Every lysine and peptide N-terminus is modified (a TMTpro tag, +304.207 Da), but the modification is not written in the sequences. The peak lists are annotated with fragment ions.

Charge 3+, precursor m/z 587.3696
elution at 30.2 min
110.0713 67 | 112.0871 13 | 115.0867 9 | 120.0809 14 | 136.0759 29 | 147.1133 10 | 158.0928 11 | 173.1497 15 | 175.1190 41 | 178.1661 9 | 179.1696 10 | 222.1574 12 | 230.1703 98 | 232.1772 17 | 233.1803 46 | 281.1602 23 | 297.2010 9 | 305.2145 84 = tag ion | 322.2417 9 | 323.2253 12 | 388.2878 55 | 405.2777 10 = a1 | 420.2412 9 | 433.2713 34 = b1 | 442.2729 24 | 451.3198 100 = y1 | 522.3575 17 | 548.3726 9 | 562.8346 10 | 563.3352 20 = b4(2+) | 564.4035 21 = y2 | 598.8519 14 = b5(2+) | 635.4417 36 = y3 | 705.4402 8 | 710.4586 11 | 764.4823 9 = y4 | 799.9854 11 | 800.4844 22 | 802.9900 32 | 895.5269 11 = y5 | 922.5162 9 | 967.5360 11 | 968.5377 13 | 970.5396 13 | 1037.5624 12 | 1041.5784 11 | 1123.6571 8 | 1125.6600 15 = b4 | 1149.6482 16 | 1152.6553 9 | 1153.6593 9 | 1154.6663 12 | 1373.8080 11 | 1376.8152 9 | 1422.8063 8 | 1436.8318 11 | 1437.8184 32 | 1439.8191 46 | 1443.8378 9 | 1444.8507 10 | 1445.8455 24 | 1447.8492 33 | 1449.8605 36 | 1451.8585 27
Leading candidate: QKMEAIK
P(correct): 99%
Modified residues: only the fixed ones; Molecular formula: C60[13C]21H141N13[15N]6O20S; Precursor mass error: +1.3 ppm; Share of listed intensity explained: 25%; Bonds covered: 6 of 6; Observed mass: 1759.087 Da

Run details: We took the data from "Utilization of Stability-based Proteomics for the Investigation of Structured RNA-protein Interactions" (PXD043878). The sample was obtained from Homo sapiens. Conditions of this sample: strain: LNCaP; material: nuclear lysate. The protein sample was treated with trypsin for digestion. The fragmentation method was HCD, and the measurements were made on Orbitrap Exploris 480.